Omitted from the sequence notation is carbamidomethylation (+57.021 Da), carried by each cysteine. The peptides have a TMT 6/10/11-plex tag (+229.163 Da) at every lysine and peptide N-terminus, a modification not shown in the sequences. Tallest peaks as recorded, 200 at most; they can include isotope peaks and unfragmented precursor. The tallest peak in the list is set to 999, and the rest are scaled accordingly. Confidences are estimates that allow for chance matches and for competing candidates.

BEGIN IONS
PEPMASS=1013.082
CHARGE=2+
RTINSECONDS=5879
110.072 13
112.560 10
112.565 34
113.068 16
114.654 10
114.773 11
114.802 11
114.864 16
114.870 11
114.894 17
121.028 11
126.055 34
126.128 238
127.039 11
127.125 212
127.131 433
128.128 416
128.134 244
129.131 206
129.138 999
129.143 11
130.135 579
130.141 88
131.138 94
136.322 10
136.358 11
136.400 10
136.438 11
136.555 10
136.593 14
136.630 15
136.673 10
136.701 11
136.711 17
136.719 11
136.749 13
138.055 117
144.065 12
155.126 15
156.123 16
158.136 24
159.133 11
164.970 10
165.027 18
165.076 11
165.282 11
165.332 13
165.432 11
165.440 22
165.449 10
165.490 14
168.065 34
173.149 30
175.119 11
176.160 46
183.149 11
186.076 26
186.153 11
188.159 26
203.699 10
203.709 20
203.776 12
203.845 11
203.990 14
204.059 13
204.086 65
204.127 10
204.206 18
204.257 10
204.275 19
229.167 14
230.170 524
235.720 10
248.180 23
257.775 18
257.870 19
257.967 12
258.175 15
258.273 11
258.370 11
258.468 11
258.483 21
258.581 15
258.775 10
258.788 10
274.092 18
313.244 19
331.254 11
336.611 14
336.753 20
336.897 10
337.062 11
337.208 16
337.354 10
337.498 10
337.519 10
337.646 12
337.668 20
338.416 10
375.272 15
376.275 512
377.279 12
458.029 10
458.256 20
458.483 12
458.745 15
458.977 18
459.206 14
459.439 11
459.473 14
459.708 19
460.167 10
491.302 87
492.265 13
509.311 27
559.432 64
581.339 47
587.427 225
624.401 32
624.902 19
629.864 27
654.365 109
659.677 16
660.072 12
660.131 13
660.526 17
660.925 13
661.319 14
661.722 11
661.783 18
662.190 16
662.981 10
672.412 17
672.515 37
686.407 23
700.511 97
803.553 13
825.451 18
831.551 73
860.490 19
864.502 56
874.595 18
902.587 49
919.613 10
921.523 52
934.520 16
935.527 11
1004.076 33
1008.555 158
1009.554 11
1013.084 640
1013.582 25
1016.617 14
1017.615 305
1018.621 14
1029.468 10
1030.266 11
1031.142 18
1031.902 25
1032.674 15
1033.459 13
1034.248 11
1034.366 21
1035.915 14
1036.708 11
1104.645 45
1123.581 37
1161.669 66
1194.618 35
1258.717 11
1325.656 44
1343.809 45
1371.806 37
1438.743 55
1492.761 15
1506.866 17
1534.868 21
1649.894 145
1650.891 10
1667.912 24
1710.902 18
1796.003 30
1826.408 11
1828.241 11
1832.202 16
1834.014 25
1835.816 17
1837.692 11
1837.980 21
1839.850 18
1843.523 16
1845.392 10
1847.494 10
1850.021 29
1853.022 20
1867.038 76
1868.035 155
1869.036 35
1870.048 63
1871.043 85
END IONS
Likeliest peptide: KIMADSGPIYDK
Probability: 99%
Next best: none
Mods: only the fixed ones
Molecular formula: C83[13C]12H156N17[15N]3O25S
Monoisotopic mass: 2024.1585 Da
Bond coverage: 11 of 11
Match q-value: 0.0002
From protein: Thrombospondin-1 (Thbs1, P35441)
Species: Mus musculus
Neutral mass: 2024.149 Da
Matched peaks: 376.275 [y1], 491.302 [y2], 654.365 [y3], 864.502 [y5], 921.523 [y6], 1008.555 [y7], 1123.581 [y8], 1194.618 [y9], 1325.656 [y10], 1438.743 [y11], 587.427 [b1], 700.511 [b2], 831.551 [b3], 902.587 [b4], 1017.615 [b5], 1104.645 [b6], 1161.669 [b7], 581.339 [b7 2+], 1258.717 [b8], 629.864 [b8 2+], 1371.806 [b9], 686.407 [b9 2+], 1534.868 [b10], 1649.894 [b11], 825.451 [b11 2+], 559.432 [a1], 672.515 [a2], 803.553 [a3], 874.595 [a4], 1343.809 [a9], 1506.866 [a10], 1004.076 [prec-H2O 2+], 1013.084 [prec 2+], 230.170 [intact tag], 126.128 [reporter], 127.125 [reporter], 127.131 [reporter], 128.128 [reporter], 128.134 [reporter], 129.131 [reporter], 129.138 [reporter], 129.143 [reporter], 130.135 [reporter], 130.141 [reporter], 131.138 [reporter], 377.279 [y1 M+1], 1009.554 [y7 M+1], 1013.582 [prec 2+ M+1], 1018.621 [b5 M+1], 1650.891 [b11 M+1]

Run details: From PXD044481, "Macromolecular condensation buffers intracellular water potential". Material from Mus musculus was analysed. Recorded for this sample: material: primary lung fibroblasts; tmt channels: control, hypoosmotic, hyperosmotic, low temperature, high temperature (duplicates) mixed in one run. The enzyme used for digestion was trypsin. Acquired on Q Exactive with HCD.